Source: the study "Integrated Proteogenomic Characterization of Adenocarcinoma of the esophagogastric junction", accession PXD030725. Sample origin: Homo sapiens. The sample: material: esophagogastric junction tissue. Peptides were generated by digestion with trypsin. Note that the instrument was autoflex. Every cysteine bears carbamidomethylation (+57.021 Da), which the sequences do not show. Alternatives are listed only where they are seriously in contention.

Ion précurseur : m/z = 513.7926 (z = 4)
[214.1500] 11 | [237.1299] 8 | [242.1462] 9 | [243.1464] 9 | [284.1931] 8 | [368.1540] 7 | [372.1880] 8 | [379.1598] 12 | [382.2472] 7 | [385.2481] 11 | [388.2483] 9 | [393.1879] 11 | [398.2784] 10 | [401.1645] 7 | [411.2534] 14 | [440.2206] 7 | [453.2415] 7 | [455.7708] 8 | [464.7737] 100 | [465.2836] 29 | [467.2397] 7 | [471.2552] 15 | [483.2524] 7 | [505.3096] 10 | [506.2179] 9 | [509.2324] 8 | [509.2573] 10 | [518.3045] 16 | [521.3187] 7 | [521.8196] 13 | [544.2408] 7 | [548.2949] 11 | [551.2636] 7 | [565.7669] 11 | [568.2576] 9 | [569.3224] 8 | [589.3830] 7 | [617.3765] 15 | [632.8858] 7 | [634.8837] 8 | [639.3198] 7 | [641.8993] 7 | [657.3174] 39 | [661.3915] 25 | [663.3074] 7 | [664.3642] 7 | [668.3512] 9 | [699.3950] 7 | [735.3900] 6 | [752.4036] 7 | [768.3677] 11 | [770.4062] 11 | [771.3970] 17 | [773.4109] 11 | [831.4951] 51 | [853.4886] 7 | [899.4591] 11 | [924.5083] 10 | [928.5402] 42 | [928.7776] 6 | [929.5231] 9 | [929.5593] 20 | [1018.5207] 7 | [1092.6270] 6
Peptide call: LSAQAEGLQLLPGLIHVHR
How sure: firm
Competing matches: none
Calculated monoisotopic mass: 2051.1640 Da
Mass error: -11.0 ppm
Bonds covered: 9 of 18
Protein match: Nitric oxide synthase 3 (NOS3, P29474)
Position in protein: 737-755
Species: Homo sapiens
Observed mass: 2051.141 Da
Stretches of unproven order: L1-A5, E6-G7, Q9-L10, G13-L14, V17-R19
What each peak is:
mz,ion
464.7737,y8 2+
831.4951,y7
928.5402,y8
657.3174,b7
661.3915,y5
518.3045,internal PGLIH
617.3765,internal PGLIHV
471.2552,b5
411.2534,y3
548.2949,y4
770.4062,b8
639.3198,b7-H2O
453.2415,b5-H2O
752.4036,b8-H2O
521.3187,y9 2+
641.8993,y11 2+